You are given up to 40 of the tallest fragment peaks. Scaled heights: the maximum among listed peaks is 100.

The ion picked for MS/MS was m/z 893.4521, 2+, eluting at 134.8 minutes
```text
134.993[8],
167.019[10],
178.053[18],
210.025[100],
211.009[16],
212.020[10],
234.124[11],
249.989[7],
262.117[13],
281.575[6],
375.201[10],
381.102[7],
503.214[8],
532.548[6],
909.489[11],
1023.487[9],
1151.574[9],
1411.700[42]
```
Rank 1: NFLPYGANPVVYFER (fairly high, 90%)
Mods: none
Formula: C86H120N20O22
Calculated mass: 1784.8886 Da
Backbone bonds with an ion: 4 of 14
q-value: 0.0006
Ions assigned:
m/z 1411.700: y12+
m/z 262.117: b2+
m/z 909.489: y7+
m/z 234.124: a2+
m/z 375.201: b3+
m/z 1151.574: y10+

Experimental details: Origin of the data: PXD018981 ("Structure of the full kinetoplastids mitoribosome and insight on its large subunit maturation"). Organisms in this study: Leishmania tarentolae and Trypanosoma cruzi cruzi. Cleavage enzyme: trypsin. The instrument was Q Exactive.